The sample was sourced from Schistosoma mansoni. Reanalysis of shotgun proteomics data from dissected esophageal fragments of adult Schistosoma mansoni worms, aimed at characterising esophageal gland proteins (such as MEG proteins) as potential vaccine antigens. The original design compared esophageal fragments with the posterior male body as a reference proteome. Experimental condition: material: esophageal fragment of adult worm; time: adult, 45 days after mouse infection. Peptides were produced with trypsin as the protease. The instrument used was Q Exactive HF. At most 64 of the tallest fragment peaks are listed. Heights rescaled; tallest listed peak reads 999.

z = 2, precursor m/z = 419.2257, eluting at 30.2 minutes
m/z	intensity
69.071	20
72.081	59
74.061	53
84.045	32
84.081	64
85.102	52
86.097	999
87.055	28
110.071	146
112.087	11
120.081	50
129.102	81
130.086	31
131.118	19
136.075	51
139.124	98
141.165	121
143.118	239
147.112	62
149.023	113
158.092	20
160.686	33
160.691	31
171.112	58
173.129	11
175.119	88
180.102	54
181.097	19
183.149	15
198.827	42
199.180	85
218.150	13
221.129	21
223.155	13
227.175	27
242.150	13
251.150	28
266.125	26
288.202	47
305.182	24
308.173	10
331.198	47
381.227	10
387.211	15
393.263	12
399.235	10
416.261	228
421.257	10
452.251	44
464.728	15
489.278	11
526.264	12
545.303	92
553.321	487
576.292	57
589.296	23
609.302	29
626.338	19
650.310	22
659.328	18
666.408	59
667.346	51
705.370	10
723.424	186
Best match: GLNTFGTK
Confidence: fairly high, 95%
Calculated monoisotopic mass: 836.4392 Da
Error: -2.8 ppm
Intensity explained: 40%
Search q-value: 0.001
Protein match: Uncharacterized protein (A0A5K4FCX7)
Location: 23-30
Taxon: Schistosoma mansoni
Neutral mass: 836.437 Da
Order not shown by the fragments: G1-L2, N3-T4, G6-T7
What each peak is: immonium L/I 86.097, a2 143.118, y1-H2O 129.102, immonium K-NH3 84.081, y1 147.112, b2 171.112, immonium T 74.061, y6 667.346, immonium F 120.081, y4 452.251, y1-NH3 130.086, immonium N 87.055, y3 305.182, y6-NH3 650.310
Probably co-isolated: LGLHQLR/2 at m/z 418.76, with y1 175.119, y2 288.202, y3 416.261, b4 421.257, y4 553.321, y5 666.408, y6 723.424